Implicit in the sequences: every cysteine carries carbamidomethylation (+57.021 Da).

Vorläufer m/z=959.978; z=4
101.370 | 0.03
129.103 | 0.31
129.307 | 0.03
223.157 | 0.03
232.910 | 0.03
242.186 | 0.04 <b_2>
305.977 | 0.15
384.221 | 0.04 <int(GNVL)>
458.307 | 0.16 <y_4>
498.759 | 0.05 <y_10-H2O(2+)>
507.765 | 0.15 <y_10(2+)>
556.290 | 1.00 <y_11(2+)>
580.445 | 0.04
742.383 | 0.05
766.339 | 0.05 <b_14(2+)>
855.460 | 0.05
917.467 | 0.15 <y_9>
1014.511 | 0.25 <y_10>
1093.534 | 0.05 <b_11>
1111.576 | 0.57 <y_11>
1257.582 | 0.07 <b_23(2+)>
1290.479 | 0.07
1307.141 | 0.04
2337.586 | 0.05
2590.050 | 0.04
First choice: IKPGYM[Oxidation]GTAASCYDVQIIDDKGNVLPPGTEGDIGIR
Estimated confidence: 90%
Could also be: none in contention
Modified residues: oxidation on M6
Protein's organism: Homo sapiens
Residues the ladder does not order: I1-K2, P3-S11, C12-D14, V15-N23, V24-L25, G28-D32, I33-R36

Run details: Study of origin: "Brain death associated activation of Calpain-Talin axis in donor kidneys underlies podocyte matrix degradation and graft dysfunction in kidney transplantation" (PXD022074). The origin of the sample is Homo sapiens. Experimental condition: run type: fraction series; material: kidney cortex biopsy, pooled; fraction: gel slice 12. Proteins were digested with trypsin. The data come from Q Exactive HF.